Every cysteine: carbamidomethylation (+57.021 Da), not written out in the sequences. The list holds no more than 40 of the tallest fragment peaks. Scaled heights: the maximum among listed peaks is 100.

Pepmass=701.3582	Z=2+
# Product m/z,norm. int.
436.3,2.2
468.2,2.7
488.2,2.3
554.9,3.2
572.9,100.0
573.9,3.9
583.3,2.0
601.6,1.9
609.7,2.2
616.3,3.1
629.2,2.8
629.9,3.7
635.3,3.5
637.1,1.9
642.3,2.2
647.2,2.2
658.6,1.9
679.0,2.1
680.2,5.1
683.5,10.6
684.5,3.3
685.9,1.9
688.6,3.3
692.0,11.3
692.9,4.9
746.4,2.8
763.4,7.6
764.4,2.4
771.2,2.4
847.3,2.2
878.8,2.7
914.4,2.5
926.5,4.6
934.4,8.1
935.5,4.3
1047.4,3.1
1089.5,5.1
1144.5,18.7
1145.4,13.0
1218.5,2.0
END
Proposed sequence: SGLPISTYFSAMK
Reliability: 99%
Mods: none
Calculated monoisotopic mass: 1400.7010 Da
Stretches of unproven order: S1-L3, S10-K13
Fragment matches: [(436.3, "y4"), (583.3, "y5"), (746.4, "y6"), (847.3, "y7"), (934.4, "y8"), (1047.4, "y9"), (1144.5, "y10"), (572.9, "y10²⁺"), (468.2, "b5"), (692.0, "p-H2O²⁺"), (935.5, "y8 M+1"), (1145.4, "y10 M+1")]

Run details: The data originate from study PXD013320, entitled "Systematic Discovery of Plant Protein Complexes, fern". The sample was prepared from Ceratopteris richardii. Conditions of this sample: run type: fraction series; material: frond extract; extract: native extract, size exclusion chromatography. Enzymatic digestion was performed using trypsin. Acquired on Orbitrap Fusion. Fragment m/z values are accurate only to about 0.5.